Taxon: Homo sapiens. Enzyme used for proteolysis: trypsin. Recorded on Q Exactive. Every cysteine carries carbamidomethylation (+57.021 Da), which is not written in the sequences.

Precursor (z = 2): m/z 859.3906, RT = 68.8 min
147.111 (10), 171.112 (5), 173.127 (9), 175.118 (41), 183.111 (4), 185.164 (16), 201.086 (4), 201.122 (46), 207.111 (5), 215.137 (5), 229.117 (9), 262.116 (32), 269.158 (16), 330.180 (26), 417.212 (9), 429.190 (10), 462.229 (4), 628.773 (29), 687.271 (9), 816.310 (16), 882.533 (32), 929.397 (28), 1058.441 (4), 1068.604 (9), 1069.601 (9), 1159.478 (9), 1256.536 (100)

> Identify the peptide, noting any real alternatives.
LSFNPTQ[Deamidated]LEEQ[Deamidated]CHI [99%]

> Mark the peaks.
y(2) = 269.158, y(3) = 429.190, y(5) = 687.271, y(6) = 816.310, y(7) = 929.397, y(8) = 1058.441, y(9) = 1159.478, y(10) = 1256.536, y(10)^2 = 628.773, b(2) = 201.122, b(4) = 462.229, b(2)-H2O = 183.111, b(3)-H2O = 330.180, a(2) = 173.127, internal FN = 262.116

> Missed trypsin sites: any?
Count: 0.

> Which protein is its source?
Beta-lactoglobulin (LGB, P02754, Bos taurus), residues 165 to 178.

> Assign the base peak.
m/z 1256.536, ion y(10), the last 10 residues (PTQLEEQCHI), charge 1+.